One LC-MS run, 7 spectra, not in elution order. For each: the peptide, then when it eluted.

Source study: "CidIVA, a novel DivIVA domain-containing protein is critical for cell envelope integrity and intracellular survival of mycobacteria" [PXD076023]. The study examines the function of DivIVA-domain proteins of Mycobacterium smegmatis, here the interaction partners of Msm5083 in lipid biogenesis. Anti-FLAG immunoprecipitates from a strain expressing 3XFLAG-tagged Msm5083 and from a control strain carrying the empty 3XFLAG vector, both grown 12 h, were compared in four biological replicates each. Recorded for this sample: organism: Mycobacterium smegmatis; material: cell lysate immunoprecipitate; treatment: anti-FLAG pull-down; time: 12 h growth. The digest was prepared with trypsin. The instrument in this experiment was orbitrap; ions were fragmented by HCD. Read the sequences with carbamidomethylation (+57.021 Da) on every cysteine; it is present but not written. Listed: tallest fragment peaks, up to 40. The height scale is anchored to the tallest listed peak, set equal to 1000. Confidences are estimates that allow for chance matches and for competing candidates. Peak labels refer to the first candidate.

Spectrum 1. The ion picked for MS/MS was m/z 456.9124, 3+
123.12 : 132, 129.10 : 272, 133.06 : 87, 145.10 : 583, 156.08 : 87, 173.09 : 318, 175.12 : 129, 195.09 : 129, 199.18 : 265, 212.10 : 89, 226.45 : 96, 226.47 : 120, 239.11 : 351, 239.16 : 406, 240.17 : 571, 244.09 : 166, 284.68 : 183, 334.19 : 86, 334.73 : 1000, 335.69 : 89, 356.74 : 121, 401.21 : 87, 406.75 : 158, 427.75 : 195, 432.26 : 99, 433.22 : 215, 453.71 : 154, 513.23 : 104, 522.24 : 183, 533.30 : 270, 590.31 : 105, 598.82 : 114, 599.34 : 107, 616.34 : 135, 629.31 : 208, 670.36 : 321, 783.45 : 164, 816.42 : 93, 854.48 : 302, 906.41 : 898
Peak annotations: 175.12 -> y1 | 432.26 -> y4 | 533.30 -> y5 | 670.36 -> y6 | 335.69 -> y6^2 | 783.45 -> y7 | 854.48 -> y8 | 427.75 -> y8^2 | 598.82 -> y11^2 | 173.09 -> b2 | 590.31 -> y11-NH3^2 | 145.10 -> a2
Peptide candidates:
1. TAENVALHTGISR: very strong
RT: 18.7 min

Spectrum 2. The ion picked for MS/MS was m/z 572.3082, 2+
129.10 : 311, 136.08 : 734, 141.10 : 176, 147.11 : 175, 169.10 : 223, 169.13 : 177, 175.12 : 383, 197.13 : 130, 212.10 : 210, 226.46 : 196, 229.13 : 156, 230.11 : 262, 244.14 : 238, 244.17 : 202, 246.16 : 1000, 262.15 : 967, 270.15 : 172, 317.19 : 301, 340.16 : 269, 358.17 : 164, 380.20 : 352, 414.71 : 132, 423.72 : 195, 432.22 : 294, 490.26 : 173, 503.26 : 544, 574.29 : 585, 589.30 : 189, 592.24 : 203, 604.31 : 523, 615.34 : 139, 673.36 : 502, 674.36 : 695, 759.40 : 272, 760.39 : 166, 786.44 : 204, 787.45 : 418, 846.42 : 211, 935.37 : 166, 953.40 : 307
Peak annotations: 175.12 -> y1 | 246.16 -> y2 | 574.29 -> y6 | 673.36 -> y7 | 786.44 -> y8 | 230.11 -> b3 | 358.17 -> b4 | 229.13 -> y2-NH3 | 212.10 -> b3-H2O | 340.16 -> b4-H2O
Peptide candidates:
1. AGTQIVGGVN[Deamidated]AR: very strong
RT: 18.3 min

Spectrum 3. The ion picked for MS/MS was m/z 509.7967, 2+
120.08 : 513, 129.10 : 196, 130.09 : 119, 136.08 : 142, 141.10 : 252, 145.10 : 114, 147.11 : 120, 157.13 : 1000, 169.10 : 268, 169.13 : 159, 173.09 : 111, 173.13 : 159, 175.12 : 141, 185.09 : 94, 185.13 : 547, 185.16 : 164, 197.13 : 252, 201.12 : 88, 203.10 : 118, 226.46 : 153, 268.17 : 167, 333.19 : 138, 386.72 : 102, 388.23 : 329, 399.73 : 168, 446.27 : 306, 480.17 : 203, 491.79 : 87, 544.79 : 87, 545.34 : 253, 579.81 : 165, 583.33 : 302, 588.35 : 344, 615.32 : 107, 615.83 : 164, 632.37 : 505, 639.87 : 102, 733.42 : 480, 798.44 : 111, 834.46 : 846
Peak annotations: 175.12 -> y1 | 333.19 -> y3 | 446.27 -> y4 | 545.34 -> y5 | 632.37 -> y6 | 733.42 -> y7 | 834.46 -> y8 | 185.13 -> b2 | 268.17 -> b3-H2O | 157.13 -> a2 | 173.13 -> int(LS-CO) | 185.09 -> int(TT-H2O) | 201.12 -> int(LS) | 203.10 -> int(TT)
Peptide candidates:
1. ALTTSVLSAR: very strong
RT: 26.7 min

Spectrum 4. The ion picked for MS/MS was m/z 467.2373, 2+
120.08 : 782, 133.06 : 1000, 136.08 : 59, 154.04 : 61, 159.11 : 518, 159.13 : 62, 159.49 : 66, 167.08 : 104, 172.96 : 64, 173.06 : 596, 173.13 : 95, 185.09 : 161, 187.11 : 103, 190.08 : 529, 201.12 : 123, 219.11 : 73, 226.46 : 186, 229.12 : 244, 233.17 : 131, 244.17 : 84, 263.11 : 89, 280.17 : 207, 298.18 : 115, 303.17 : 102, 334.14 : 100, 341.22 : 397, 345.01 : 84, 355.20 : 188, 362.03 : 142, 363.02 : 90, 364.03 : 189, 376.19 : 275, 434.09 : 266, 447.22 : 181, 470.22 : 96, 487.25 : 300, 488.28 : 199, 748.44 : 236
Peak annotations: 133.06 -> y1 | 190.08 -> y2 | 303.17 -> y3 | 487.25 -> y5 | 229.12 -> b2 | 376.19 -> b3 | 447.22 -> b4 | 173.06 -> y2-NH3 | 470.22 -> y5-NH3 | 201.12 -> a2 | 167.08 -> int(PS-H2O) | 185.09 -> int(PS) | 219.11 -> int(FA) | 263.11 -> int(DF) | 280.17 -> int(PSL-H2O) | 298.18 -> int(PSL) | 334.14 -> int(DFA) | 355.20 -> int(PSLG) | 120.08 -> immonium F
Peptide candidates:
1. LDFAPSLGN: very strong
RT: 40.4 min

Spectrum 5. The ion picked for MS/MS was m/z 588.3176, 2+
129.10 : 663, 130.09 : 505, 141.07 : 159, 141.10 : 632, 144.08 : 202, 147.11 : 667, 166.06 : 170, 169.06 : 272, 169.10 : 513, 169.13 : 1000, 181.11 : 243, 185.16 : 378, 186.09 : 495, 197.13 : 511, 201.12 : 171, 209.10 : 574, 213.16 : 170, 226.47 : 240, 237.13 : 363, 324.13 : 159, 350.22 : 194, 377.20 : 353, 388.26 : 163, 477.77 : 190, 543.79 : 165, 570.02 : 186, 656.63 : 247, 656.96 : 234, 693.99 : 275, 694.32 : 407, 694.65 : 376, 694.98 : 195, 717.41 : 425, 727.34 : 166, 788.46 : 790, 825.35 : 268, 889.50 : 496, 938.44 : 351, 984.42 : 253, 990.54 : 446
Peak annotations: 147.11 -> y1 | 388.26 -> y4 | 717.41 -> y7 | 788.46 -> y8 | 889.50 -> y9 | 990.54 -> y10 | 186.09 -> b2 | 129.10 -> y1-H2O | 130.09 -> y1-NH3 | 543.79 -> y11-H2O^2 | 169.06 -> b2-NH3
Peptide candidates:
1. ANTTAESLAGLK: very strong
RT: 25.1 min

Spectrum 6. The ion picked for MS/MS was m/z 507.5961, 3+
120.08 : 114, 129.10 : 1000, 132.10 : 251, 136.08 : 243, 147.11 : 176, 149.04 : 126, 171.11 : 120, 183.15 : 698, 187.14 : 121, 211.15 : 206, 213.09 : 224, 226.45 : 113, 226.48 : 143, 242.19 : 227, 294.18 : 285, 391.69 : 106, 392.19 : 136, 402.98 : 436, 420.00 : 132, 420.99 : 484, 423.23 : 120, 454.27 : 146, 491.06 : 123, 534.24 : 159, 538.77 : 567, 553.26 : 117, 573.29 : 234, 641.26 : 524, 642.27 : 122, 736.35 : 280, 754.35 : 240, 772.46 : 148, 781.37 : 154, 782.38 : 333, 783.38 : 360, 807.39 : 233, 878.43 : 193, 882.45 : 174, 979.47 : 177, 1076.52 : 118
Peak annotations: 573.29 -> y5 | 736.35 -> y6 | 807.39 -> y7 | 878.43 -> y8 | 979.47 -> y9 | 1076.52 -> y10 | 538.77 -> y10^2 | 211.15 -> b2 | 183.15 -> a2 | 120.08 -> immonium F | 136.08 -> immonium Y
Peptide candidates:
1. PIYAPTAAYGHFGR: very strong
RT: 31.6 min

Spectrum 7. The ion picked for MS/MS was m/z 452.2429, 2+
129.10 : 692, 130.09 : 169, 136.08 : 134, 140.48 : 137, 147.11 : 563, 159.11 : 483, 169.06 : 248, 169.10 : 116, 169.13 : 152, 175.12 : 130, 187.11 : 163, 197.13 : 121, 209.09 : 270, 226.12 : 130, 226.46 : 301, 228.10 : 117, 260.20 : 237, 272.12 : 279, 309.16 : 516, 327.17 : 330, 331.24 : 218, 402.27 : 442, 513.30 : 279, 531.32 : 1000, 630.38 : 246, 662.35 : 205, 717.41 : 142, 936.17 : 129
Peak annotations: 147.11 -> y1 | 260.20 -> y2 | 331.24 -> y3 | 402.27 -> y4 | 531.32 -> y5 | 630.38 -> y6 | 717.41 -> y7 | 129.10 -> y1-H2O | 130.09 -> y1-NH3 | 513.30 -> y5-H2O | 169.06 -> b2-H2O | 159.11 -> int(SV-CO) | 169.10 -> int(SV-H2O) | 187.11 -> int(SV) | 272.12 -> int(EAA)
Peptide candidates:
1. EGSVEAAIK: very strong
RT: 12.7 min